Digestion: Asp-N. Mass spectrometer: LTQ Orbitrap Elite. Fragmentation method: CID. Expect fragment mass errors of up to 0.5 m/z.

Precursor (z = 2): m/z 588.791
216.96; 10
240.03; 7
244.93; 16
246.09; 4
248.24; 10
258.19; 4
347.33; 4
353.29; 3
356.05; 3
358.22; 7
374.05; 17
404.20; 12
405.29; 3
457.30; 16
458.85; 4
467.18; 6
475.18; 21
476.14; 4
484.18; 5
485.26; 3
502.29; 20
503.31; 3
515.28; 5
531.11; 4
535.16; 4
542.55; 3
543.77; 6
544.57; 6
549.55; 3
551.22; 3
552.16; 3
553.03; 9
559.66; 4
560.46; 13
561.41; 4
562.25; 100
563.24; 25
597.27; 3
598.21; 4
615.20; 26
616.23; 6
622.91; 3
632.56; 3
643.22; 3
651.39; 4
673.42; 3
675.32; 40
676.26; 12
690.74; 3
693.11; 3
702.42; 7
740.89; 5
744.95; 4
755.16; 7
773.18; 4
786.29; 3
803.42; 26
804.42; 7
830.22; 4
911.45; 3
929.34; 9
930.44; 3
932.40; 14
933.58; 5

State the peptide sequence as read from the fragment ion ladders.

The precursor, m/z 588.791 with charge state 2+, has neutral mass 1175.567 Da.

Reading from the C-terminal end, the y series starts at water plus a proton (19.018):
y2 248.24: +229.22 = a gap that could be D + N, or K/Q + T
y? 404.20: +155.96 = a gap that could be R, or G + V
y? 475.18: +70.98 = A
y? 562.25: +87.07 = S
y? 675.32: +113.07 = L/I
y? 803.42: +128.10 = K/Q
y? 932.40: +128.98 = E
Beyond the last y ion, up to the whole peptide (MH+): 244.17 = a gap that could be D + E, or F + P, or L/I + M, or M(+15.99) + P

b ladder, read from the N-terminal end, beginning with a proton (1.007):
b2 244.93: +243.92 = a gap that could be D + E, or F + P, or L/I + M, or M(+15.99) + P
b3 374.05: +129.12 = E
b4 502.29: +128.24 = K/Q
b5 615.20: +112.91 = L/I
b7 773.18: +157.98 = a gap that could be A + S, or G + T
b8 830.22: +57.04 = G
b9 929.34: +99.12 = V
What is left from the last b ion to MH+ less water: 229.22 = a gap that could be D + N, or K/Q + T

These singly charged ions give only part of the sequence: {243.92}E(K/Q)LSAGV{229.22}. Mass does not tell L from I, so L stands for either.

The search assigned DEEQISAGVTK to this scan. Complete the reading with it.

DE weighs 244.070, for the gap of 243.92.
TK weighs 229.143, for the gap of 229.22.
The whole peptide comes to 1175.567 Da, against 1175.567 measured.

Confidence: 0.99
Marked peaks: a2 = 216.96, b2 = 244.93, y2 = 248.24, b3-H2O = 356.05, b3 = 374.05, y4 = 404.20, y4 isotope = 405.29, y5-H2O = 457.30, y5 = 475.18, y5 isotope = 476.14, b4-H2O = 484.18, b4 = 502.29, b4 isotope = 503.31, y6 = 562.25, y6 isotope = 563.24, b5-H2O = 597.27, b5-NH3 = 598.21, b5 = 615.20, b5 isotope = 616.23, y7 = 675.32, y7 isotope = 676.26, b7-H2O = 755.16, b7 = 773.18, y8 = 803.42, y8 isotope = 804.42, b8 = 830.22, b9 = 929.34, b9 isotope = 930.44, y9 = 932.40, y9 isotope = 933.58